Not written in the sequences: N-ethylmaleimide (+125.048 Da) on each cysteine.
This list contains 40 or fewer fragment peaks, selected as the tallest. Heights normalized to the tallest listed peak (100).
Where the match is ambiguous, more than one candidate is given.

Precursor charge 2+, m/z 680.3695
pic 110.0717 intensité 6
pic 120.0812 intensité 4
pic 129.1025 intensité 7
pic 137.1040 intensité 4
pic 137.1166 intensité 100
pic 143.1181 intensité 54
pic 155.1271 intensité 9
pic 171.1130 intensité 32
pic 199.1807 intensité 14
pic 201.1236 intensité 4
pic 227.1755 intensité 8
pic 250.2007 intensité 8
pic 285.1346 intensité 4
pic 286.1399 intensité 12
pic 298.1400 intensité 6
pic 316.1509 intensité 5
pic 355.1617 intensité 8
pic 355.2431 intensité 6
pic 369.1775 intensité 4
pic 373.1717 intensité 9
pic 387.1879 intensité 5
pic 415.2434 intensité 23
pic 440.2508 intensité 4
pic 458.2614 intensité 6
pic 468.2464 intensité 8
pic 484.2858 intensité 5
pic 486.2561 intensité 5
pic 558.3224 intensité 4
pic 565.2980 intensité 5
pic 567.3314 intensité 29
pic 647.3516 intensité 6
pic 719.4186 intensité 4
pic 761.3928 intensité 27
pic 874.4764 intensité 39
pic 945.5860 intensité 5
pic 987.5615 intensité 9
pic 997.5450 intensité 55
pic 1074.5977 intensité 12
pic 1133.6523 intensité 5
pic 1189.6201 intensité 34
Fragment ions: y1 +K[Label:13C(6)15N(2)] (155.1271) | y3 +TV (355.2431) | y4 +E (484.2858) | y5 +Y (647.3516) | y6 +N (761.3928) | y7 +I (874.4764) | y8 +L (987.5615) | y9 +S (1074.5977) | y10 +D (1189.6201) | b2 +AV (171.1130) | b3 +D (286.1399) | b4 +S (373.1717) | b5 +L (486.2561) | y1-H2O (137.1166) | b4-H2O (355.1617) | b5-H2O (468.2464) | a2 (143.1181) | a5 (458.2614) | int. LI-CO (199.1807) | int. SL (201.1236) | int. LI (227.1755) | int. DSL-H2O (298.1400) | int. DSL (316.1509)
First choice: AVDSLINYETVK[Label:13C(6)15N(2)]
Certainty: high
Alternatives: -
Modifications: a heavy SILAC label on K12
Formula: C54[13C]6H98N12[15N]2O21
Precursor error: +5.3 ppm
Intensity explained: 70%
Bonds covered: 9 of 11
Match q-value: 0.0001
Residues whose order the peaks leave open: A1-V2, T10-V11

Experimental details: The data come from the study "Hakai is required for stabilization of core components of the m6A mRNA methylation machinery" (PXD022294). The analysed material came from Drosophila melanogaster. Experimental condition: strain: S2R+; material: cells; silac mix: Hakai knockdown (heavy) vs lacZ control knockdown (light), forward. enzyme=trypsin. The instrument was Q Exactive Plus, and the fragmentation method was HCD.